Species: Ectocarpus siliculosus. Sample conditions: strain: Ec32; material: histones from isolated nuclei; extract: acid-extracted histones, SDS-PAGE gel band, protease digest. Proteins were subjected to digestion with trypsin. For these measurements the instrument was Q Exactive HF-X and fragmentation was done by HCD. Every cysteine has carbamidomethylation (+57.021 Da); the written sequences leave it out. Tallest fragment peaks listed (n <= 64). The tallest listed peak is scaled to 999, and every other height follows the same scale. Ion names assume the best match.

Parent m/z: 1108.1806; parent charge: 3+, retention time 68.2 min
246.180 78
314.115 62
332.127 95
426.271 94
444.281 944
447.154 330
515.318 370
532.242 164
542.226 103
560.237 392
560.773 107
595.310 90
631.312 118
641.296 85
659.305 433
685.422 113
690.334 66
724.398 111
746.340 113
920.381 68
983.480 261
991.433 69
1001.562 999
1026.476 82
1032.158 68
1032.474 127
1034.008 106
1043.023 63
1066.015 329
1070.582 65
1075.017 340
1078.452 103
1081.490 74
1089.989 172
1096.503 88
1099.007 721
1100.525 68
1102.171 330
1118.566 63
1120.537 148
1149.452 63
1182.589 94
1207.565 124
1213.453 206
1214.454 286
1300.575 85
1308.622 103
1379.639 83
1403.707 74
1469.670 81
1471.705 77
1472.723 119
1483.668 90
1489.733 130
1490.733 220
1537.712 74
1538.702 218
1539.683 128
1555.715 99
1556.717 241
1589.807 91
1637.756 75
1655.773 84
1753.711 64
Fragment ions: 560.773 [y10^2] | 690.334 [y13^2] | 724.398 [y6] | 746.340 [y14-NH3^2] | 983.480 [y9] | 1102.171 [prec-H2O^3] | 1120.537 [y10] | 1182.589 [y22^2] | 1207.565 [y11] | 1308.622 [y12] | 1379.639 [y13] | 1483.668 [y28^2] | 1538.702 [y29-H2O^2]
Best hit: EVQGEDVSDERVAELASEATSHGSDSVLSYR
Posterior probability: 90%
Lower-ranked matches: none in contention
Elemental formula: C136H216N40O57
Error: -1.0 ppm
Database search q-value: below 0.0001
Protein: Phosphoinositide phospholipase C (Esi_0000_0131, D8LB03)
Protein's organism: Ectocarpus siliculosus
Measured neutral mass: 3321.520 Da